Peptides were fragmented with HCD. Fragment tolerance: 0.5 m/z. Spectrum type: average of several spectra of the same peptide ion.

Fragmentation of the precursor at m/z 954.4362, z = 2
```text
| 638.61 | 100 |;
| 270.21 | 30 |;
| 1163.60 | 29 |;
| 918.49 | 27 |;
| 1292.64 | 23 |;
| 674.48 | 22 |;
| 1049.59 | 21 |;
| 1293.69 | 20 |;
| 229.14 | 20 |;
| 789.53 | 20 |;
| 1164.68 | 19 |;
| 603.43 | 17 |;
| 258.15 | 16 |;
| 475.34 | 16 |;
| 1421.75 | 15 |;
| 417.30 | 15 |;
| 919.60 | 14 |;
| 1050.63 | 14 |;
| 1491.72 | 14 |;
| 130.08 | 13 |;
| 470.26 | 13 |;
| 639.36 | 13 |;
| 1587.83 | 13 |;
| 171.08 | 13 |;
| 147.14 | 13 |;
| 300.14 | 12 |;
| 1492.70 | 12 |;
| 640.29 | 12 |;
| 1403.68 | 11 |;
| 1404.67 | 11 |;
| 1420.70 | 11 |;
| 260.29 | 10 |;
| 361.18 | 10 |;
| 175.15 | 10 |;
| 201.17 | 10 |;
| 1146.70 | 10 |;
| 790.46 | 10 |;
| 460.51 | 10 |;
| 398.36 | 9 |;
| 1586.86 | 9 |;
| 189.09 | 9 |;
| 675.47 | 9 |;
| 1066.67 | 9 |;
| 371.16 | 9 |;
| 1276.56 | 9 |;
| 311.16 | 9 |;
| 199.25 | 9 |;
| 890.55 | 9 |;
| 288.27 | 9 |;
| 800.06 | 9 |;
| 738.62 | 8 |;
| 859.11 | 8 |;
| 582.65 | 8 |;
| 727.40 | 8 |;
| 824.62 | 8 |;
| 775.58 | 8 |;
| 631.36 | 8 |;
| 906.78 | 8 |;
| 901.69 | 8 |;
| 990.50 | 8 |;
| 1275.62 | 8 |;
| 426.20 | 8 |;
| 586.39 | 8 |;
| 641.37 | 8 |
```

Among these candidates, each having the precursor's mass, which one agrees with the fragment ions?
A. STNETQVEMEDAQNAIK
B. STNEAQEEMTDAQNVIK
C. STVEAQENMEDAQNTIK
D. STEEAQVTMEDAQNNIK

C
Matched ions (b and y): 4 for A, 6 for B, 19 for C and 8 for D.

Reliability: confident, 99%
Explained peaks:
  130.08 y1-NH3+
  147.14 y1+
  171.08 b2-H2O+
  189.09 b2+
  260.29 y2+
  270.21 b3-H2O+
  288.27 b3+
  361.18 y3+
  417.30 b4+
  470.26 b5-H2O+
  475.34 y4+
  586.39 y5-NH3+
  603.43 y5+
  674.48 y6+
  675.47 y6+ iso1
  727.40 b7-H2O+
  789.53 y7+
  790.46 y7+ iso1
  918.49 y8+
  919.60 y8+ iso1
  990.50 b9+
  1049.59 y9+
  1050.63 y9+ iso1
  1163.60 y10+
  1164.68 y10+ iso1
  1275.62 y11-NH3+
  1292.64 y11+
  1293.69 y11+ iso1
  1403.68 y12-NH3+
  1404.67 y12-NH3+ iso1
  1420.70 y12+
  1491.72 y13+
  1492.70 y13+ iso1